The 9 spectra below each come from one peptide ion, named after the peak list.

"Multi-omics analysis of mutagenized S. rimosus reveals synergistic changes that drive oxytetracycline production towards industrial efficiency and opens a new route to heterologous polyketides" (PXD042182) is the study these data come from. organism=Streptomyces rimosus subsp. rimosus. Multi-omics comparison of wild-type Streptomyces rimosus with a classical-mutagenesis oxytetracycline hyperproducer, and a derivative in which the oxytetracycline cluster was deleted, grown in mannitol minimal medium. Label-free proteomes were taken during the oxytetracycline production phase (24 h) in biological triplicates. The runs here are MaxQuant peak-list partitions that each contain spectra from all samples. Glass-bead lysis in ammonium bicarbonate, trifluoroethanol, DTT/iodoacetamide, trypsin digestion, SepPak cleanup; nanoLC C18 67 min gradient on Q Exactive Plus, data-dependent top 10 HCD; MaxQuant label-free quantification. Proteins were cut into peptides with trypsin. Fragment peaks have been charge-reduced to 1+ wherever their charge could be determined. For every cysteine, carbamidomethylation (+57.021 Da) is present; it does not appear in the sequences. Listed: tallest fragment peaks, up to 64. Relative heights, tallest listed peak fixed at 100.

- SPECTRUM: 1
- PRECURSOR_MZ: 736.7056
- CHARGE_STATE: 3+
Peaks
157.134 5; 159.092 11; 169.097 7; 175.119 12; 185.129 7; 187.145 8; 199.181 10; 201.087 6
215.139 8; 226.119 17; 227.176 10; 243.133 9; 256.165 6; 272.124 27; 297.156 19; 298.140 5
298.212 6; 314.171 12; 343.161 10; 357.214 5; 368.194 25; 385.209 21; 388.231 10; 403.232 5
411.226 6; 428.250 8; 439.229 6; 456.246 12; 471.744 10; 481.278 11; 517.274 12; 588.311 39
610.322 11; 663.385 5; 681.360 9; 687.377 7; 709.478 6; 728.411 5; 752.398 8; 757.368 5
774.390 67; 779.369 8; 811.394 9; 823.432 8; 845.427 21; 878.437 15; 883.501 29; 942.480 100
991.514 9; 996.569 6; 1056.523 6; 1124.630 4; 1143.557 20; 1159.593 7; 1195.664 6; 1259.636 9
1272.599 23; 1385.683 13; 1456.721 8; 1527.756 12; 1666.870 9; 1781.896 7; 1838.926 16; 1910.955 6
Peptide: AAELAPQAAIESNPAWAENVR
Est. probability: 99%
Modifications: none
Calculated monoisotopic mass: 2207.0971 Da
Backbone bonds with an ion: 16 of 20
Observed mass: 2207.095 Da
Residues whose order the peaks leave open: A1-E3, P6-Q7, N19-V20
Explained peaks: 157.13 [int(LA-CO)], 159.09 [imm(W)], 169.10 [int(AP)], 175.12 [y1], 185.13 [int(LA)], 201.09 [int(AE)], 215.14 [int(EL-CO)], 226.12 [int(PQ)], 243.13 [int(EL)], 256.17 [int(AAI)], 272.12 [b3], 297.16 [int(APQ)], 314.17 [int(AEL)], 343.16 [int(ENV)], 357.21 [a4], 368.19 [int(APQA)], 385.21 [b4], 388.23 [y3], 411.23 [int(ELAP)], 428.25 [a5], 456.25 [b5], 471.74 [y8^2], 481.28 [int(PQAAI)], 517.27 [y4], 588.31 [y5], 610.32 [int(PQAAIE)], 681.36 [b7], 752.40 [b8], 757.37 [y6-NH3], 774.39 [y6], 823.43 [b9], 845.43 [y7], 942.48 [y8], 1056.52 [y9], 1143.56 [y10], 1272.60 [y11], 1385.68 [y12], 1456.72 [y13], 1527.76 [y14]

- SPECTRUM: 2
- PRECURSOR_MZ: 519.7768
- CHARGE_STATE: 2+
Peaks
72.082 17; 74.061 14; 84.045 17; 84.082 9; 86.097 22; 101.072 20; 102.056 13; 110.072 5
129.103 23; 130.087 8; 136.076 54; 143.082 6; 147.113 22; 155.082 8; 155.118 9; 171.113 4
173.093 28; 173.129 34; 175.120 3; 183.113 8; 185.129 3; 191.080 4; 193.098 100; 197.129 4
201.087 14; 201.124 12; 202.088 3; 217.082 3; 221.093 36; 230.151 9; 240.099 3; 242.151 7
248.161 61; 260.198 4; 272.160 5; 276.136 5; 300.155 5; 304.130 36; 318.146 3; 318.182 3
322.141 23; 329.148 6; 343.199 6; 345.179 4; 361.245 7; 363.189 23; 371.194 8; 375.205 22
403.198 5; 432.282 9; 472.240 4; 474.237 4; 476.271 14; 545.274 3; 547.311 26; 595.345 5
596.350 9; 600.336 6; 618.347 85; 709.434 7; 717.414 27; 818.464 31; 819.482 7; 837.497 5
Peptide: GYTVAALDTK
Est. probability: 99%
Modifications: none
Calculated monoisotopic mass: 1037.5393 Da
Backbone bonds with an ion: 8 of 9
Observed mass: 1037.539 Da
Residues whose order the peaks leave open: G1-Y2
Explained peaks: 72.08 [imm(V)], 74.06 [imm(T)], 84.08 [imm(K-NH3)], 86.10 [imm(L/I)], 129.10 [y1-H2O], 130.09 [y1-NH3], 136.08 [imm(Y)], 143.08 [int(AA)], 147.11 [y1], 171.11 [int(VA)], 173.13 [int(TV-CO)], 183.11 [int(TV-H2O)], 185.13 [int(AL)], 193.10 [a2], 201.12 [int(TV)], 217.08 [int(DT)], 221.09 [b2], 230.15 [y2-H2O], 242.15 [int(VAA)], 248.16 [y2], 272.16 [int(TVA)], 300.16 [int(ALD)], 304.13 [b3-H2O], 322.14 [b3], 343.20 [int(TVAA)], 345.18 [y3-H2O], 363.19 [y3], 371.19 [int(AALD)], 403.20 [b4-H2O], 474.24 [b5-H2O], 476.27 [y4], 545.27 [b6-H2O], 547.31 [y5], 600.34 [y6-H2O], 618.35 [y6], 717.41 [y7], 818.46 [y8]

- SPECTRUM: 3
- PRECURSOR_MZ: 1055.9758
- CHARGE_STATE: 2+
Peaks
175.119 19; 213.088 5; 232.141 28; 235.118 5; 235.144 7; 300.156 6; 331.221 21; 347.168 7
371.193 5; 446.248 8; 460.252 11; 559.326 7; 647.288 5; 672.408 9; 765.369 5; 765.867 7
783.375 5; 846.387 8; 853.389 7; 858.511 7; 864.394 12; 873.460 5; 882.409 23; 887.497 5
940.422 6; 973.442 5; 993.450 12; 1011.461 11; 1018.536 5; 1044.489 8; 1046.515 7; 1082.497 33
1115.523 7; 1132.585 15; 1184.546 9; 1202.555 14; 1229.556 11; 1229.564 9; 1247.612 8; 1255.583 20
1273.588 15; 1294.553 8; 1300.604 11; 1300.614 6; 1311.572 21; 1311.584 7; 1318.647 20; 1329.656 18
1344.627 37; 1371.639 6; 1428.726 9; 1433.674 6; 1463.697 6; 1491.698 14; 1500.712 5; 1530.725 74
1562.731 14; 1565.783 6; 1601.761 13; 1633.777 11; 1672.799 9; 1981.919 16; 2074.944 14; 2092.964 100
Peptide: EGLAVNTDQWDGYTDDRR
Est. probability: 90%
Modifications: none
Calculated monoisotopic mass: 2109.9352 Da
Backbone bonds with an ion: 8 of 17
Observed mass: 2109.937 Da
Residues whose order the peaks leave open: G2-L3, V5-D8, Q9-D11, G12-D15
Explained peaks: 175.12 [y1], 300.16 [b3], 331.22 [y2], 371.19 [b4], 446.25 [y3], 647.29 [y10-H2O^2], 864.39 [y7-H2O], 882.41 [y7], 1229.56 [b11], 1294.55 [y10-NH3], 1311.57 [y10], 1981.92 [y17]

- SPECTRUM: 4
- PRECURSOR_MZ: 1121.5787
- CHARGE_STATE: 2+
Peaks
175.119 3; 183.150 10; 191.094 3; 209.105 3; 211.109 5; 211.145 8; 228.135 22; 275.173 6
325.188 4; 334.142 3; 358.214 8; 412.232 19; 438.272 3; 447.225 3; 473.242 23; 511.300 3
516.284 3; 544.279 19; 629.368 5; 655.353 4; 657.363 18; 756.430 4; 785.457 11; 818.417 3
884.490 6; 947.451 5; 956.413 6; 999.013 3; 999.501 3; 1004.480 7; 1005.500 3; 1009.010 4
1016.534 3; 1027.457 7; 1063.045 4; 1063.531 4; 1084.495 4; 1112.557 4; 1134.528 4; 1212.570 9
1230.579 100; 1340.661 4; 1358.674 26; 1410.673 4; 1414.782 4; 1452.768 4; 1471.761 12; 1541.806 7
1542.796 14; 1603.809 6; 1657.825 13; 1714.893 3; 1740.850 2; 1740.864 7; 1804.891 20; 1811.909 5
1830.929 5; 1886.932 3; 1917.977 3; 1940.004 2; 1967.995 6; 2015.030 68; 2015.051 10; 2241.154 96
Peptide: VQPIFDALKPEGEYGSVHAGK
Est. probability: 99%
Modifications: none
Calculated monoisotopic mass: 2241.1430 Da
Backbone bonds with an ion: 14 of 20
Observed mass: 2241.143 Da
Residues whose order the peaks leave open: V1-Q2, P10-E11, G12-E13, G15-S16, A19-K21
Explained peaks: 183.15 [int(PI-CO)], 209.11 [int(HA)], 211.11 [b2-NH3], 211.15 [int(PI)], 228.14 [b2], 275.17 [y3], 325.19 [b3], 334.14 [int(FDA)], 358.21 [int(PIF)], 412.23 [y4], 438.27 [b4], 447.23 [int(IFDA)], 473.24 [int(PIFD)], 511.30 [y5], 544.28 [int(PIFDA)], 655.35 [y7], 657.36 [int(PIFDAL)], 818.42 [y8], 884.49 [b8], 999.01 [y19-H2O^2], 999.50 [y19-NH3^2], 1004.48 [y10], 1063.05 [y20-H2O^2], 1063.53 [y20-NH3^2], 1212.57 [y12-H2O], 1230.58 [y12], 1340.66 [y13-H2O], 1358.67 [y13], 1471.76 [y14], 1542.80 [y15], 1657.83 [y16], 1804.89 [y17], 1830.93 [b17], 1917.98 [y18], 1940.00 [a18], 1968.00 [b18], 2015.03 [y19]

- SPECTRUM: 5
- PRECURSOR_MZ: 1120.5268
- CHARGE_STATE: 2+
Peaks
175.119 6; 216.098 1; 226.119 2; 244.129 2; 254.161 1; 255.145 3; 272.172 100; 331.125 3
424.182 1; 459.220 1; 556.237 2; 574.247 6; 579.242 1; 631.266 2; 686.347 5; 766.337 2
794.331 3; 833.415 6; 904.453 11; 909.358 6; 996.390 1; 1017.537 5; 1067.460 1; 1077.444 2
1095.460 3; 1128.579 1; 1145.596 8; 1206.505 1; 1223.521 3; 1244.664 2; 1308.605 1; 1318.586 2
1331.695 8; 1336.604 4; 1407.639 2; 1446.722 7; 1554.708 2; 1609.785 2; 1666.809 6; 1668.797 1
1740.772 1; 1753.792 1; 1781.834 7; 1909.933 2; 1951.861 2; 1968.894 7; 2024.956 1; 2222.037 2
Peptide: TNDKDGYDSVQIAFGEIDPR
Est. probability: 99%
Modifications: none
Calculated monoisotopic mass: 2239.0393 Da
Backbone bonds with an ion: 16 of 19
Observed mass: 2239.039 Da
Residues whose order the peaks leave open: T1-N2, G15-E16, I17-D18
Explained peaks: 175.12 [y1], 216.10 [b2], 244.13 [int(DK)], 254.16 [y2-H2O], 255.15 [y2-NH3], 272.17 [y2], 331.13 [b3], 459.22 [b4], 556.24 [b5-H2O], 574.25 [b5], 631.27 [b6], 686.35 [y6], 766.34 [a7], 794.33 [b7], 833.42 [y7], 904.45 [y8], 909.36 [b8], 996.39 [b9], 1017.54 [y9], 1067.46 [a10], 1077.44 [b10-H2O], 1095.46 [b10], 1128.58 [y10-NH3], 1145.60 [y10], 1223.52 [b11], 1244.66 [y11], 1308.61 [a12], 1318.59 [b12-H2O], 1331.70 [y12], 1336.60 [b12], 1407.64 [b13], 1446.72 [y13], 1554.71 [b14], 1609.79 [y14], 1666.81 [y15], 1740.77 [b16], 1781.83 [y16], 1909.93 [y17], 1951.86 [b18-NH3], 1968.89 [b18], 2024.96 [y18]

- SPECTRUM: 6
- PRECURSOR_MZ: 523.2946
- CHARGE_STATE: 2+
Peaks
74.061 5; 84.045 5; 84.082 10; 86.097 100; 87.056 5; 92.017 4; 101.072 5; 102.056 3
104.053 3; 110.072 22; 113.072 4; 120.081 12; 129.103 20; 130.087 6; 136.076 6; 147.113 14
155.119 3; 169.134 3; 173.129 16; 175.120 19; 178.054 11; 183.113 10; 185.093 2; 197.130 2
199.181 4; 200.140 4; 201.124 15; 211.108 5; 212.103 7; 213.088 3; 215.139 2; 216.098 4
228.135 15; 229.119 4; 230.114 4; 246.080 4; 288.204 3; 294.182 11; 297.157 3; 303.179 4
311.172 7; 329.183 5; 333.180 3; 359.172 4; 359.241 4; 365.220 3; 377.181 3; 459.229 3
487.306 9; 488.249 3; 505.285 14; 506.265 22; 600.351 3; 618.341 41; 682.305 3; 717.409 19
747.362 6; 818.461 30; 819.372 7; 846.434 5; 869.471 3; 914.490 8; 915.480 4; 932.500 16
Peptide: INTVMQAIR
Est. probability: 99%
Modifications: none
Calculated monoisotopic mass: 1044.5750 Da
Backbone bonds with an ion: 7 of 8
Observed mass: 1044.575 Da
Residues whose order the peaks leave open: M5-Q6
Explained peaks: 74.06 [imm(T)], 84.05 [imm(Q-NH3)], 86.10 [imm(L/I)], 87.06 [imm(N)], 101.07 [imm(Q)], 104.05 [imm(M)], 173.13 [int(TV-CO)], 175.12 [y1], 183.11 [int(TV-H2O)], 200.14 [a2], 201.12 [int(TV)], 211.11 [b2-NH3], 216.10 [int(NT)], 228.14 [b2], 288.20 [y2], 311.17 [b3-H2O], 329.18 [b3], 359.24 [y3], 618.34 [y5], 717.41 [y6], 818.46 [y7], 914.49 [y8-H2O], 915.48 [y8-NH3], 932.50 [y8]

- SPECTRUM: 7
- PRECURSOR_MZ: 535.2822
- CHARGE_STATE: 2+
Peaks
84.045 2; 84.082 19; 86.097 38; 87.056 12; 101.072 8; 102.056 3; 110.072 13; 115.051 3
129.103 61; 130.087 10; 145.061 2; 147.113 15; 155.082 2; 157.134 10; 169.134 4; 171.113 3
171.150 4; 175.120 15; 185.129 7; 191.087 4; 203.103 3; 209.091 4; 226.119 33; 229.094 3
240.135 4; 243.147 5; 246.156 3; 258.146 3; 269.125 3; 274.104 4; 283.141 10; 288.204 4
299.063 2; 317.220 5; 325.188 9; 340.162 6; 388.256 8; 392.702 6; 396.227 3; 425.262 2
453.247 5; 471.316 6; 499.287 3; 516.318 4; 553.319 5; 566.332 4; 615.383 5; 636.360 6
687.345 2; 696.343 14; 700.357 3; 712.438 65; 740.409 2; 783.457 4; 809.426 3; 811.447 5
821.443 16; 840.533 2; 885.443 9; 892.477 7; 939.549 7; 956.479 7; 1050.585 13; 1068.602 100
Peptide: LAGQM[+15.9949]QHLR
Est. probability: 99%
Modifications: oxidation on M5
Calculated monoisotopic mass: 1068.5498 Da
Backbone bonds with an ion: 7 of 8
Observed mass: 1068.550 Da
Residues whose order the peaks leave open: G3-Q4
Explained peaks: 84.05 [imm(Q-NH3)], 86.10 [imm(L/I)], 101.07 [imm(Q)], 110.07 [imm(H)], 157.13 [a2], 175.12 [y1], 185.13 [b2], 288.20 [y2], 425.26 [y3], 453.25 [b5-CH4SO], 553.32 [y4], 636.36 [y5-CH4SO], 700.36 [y5], 821.44 [y7-CH4SO], 885.44 [y7], 892.48 [y8-CH4SO], 956.48 [y8]

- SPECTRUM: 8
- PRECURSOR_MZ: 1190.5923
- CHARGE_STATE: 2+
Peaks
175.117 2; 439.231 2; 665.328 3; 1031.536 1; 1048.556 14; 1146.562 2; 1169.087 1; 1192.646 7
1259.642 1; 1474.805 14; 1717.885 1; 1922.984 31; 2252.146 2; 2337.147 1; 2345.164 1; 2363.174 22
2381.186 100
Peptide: ELTDGFGADVVIDAVGRPETYR
Est. probability: 90%
Modifications: none
Calculated monoisotopic mass: 2379.1707 Da
Backbone bonds with an ion: 6 of 21
Observed mass: 2379.170 Da
Residues whose order the peaks leave open: E1-F6, G7-D9, V10-D13, A14-R17, P18-E19, T20-Y21
Explained peaks: 175.12 [y1], 439.23 [y3], 665.33 [y5], 1031.54 [y9-NH3], 1048.56 [y9], 1146.56 [y10-NH3], 1259.64 [y11-NH3], 1474.81 [y13], 1717.89 [y16]

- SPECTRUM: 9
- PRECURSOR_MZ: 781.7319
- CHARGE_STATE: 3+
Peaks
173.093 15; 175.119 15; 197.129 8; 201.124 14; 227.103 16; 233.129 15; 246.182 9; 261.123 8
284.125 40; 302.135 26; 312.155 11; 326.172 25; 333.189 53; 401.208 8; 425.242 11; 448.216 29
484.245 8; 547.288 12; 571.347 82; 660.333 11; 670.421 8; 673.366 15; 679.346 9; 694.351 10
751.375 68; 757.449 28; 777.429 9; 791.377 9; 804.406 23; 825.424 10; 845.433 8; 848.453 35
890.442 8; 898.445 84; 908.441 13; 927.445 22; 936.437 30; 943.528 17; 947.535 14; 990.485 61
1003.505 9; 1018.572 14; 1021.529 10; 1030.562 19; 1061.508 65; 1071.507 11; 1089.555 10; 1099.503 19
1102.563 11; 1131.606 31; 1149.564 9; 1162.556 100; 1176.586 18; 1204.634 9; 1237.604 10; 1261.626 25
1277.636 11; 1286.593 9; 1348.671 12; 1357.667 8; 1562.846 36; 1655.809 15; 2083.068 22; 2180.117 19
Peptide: YPGGTVIHNCITSWSVPEVVK
Est. probability: 99%
Modifications: only the fixed ones
Calculated monoisotopic mass: 2342.1729 Da
Backbone bonds with an ion: 12 of 20
Observed mass: 2342.174 Da
Residues whose order the peaks leave open: G3-I7, N9-C10, P17-V19, V20-K21
Explained peaks: 233.13 [a2], 246.18 [y2], 261.12 [b2], 326.17 [int(VPE)], 425.24 [int(VPEV)], 571.35 [y5], 670.42 [y6], 694.35 [y12-NH3^2], 751.38 [y13-NH3^2], 757.45 [y7], 825.42 [b8], 943.53 [y8], 1030.56 [y9], 1071.51 [a10], 1099.50 [b10], 1131.61 [y10], 1655.81 [y14], 2083.07 [y19], 2180.12 [y20]